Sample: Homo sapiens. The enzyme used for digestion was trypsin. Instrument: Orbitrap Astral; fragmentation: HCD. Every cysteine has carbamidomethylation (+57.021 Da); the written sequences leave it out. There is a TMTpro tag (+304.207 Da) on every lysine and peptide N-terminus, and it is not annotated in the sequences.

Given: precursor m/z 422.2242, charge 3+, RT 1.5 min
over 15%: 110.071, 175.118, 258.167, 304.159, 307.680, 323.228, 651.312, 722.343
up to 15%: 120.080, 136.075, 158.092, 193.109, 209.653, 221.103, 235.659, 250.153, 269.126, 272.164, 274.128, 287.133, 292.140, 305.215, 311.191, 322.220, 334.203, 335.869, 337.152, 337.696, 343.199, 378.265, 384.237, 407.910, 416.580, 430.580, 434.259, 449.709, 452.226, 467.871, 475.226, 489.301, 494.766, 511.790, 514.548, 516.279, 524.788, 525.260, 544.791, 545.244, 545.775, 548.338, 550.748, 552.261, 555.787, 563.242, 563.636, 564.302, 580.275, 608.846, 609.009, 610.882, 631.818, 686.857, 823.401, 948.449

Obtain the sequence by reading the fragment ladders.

The 3+ precursor at m/z 422.2242 corresponds to a neutral mass of 1263.651 Da.

Series: y; read from: C-terminus; start: water plus a proton (19.018):
y1 175.118: +156.100 = R
y2 304.159: +129.041 = E
y4 580.275: +276.116 = a gap consistent with E + F
y5 651.312: +71.037 = A
y6 722.343: +71.031 = A
y7 823.401: +101.058 = T
Beyond the last y ion, up to the whole peptide (MH+): 441.26 = H with the terminal +304.21

That gives HTAA<gap 276.116>ER; these steps do not settle the rest.

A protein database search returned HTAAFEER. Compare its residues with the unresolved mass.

The gap of 276.116 is FE, calculated 276.111.
Total: 1263.653 Da calculated, 1263.651 Da from the precursor.

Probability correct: 0.99
Assigned peaks:
imm H: 110.071
imm F: 120.080
y(1)-NH3: 158.092
y(1): 175.118
b(2)++: 272.164
y(2)-NH3: 287.133
y(2): 304.159
intact tag: 305.215
b(3)++: 307.680
b(4)++: 343.199
b(7)++: 545.775
y(4)-NH3: 563.242
y(4): 580.275
y(5): 651.312
y(6): 722.343
y(7): 823.401